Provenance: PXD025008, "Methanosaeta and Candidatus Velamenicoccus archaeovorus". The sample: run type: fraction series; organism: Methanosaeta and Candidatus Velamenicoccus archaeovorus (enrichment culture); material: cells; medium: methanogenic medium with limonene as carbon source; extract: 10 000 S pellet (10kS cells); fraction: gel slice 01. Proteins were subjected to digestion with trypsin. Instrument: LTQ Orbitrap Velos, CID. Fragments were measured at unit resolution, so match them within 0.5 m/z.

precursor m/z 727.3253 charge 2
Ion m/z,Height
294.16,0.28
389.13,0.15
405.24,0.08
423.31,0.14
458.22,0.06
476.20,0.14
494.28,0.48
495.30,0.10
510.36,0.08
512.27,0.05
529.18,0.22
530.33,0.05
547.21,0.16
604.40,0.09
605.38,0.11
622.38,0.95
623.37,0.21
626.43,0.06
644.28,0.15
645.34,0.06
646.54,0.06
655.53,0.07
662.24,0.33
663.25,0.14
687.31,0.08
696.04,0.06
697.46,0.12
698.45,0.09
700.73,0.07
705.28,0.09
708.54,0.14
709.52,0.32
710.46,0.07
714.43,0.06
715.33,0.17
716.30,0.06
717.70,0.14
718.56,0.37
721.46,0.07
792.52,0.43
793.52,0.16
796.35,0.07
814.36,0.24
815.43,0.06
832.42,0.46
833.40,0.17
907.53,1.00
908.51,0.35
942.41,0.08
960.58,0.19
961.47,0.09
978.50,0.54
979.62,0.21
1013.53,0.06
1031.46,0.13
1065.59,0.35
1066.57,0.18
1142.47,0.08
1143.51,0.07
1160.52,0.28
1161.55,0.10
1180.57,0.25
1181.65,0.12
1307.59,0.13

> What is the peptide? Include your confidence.
SGEDSADAVQAEFK
Confidence: 0.99
Lower-ranked matches: none

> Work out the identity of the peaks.
294.16 -> y2, 389.13 -> b4, 405.24 -> y3-H2O, 423.31 -> y3, 458.22 -> b5-H2O, 476.20 -> b5, 494.28 -> y4, 495.30 -> y4 M+1, 529.18 -> b6-H2O, 530.33 -> b6-H2O M+1, 547.21 -> b6, 604.40 -> y5-H2O, 605.38 -> y5-NH3, 622.38 -> y5, 623.37 -> y5 M+1, 644.28 -> b7-H2O, 645.34 -> b7-H2O M+1, 646.54 -> y12-H2O++, 655.53 -> y12++, 662.24 -> b7, 663.25 -> b7 M+1, 705.28 -> a8, 715.33 -> b8-H2O, 718.56 -> prec-H2O++, 721.46 -> y6, 792.52 -> y7, 793.52 -> y7 M+1, 814.36 -> b9-H2O, 815.43 -> b9-H2O M+1, 832.42 -> b9, 833.40 -> b9 M+1, 907.53 -> y8, 908.51 -> y8 M+1, 942.41 -> b10-H2O, 960.58 -> b10 or y9-H2O, 978.50 -> y9, 979.62 -> y9 M+1, 1013.53 -> b11-H2O, 1031.46 -> b11, 1065.59 -> y10, 1066.57 -> y10 M+1, 1142.47 -> b12-H2O, 1160.52 -> b12, 1161.55 -> b12 M+1, 1180.57 -> y11, 1181.65 -> y11 M+1, 1307.59 -> b13

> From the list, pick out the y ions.
y2, y3, y4, y5, y6, y7, y8, y9, y10, y11 and y12.

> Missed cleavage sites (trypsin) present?
No.

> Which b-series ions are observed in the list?
b4, b5, b6, b7, b9, b11, b12 and b13.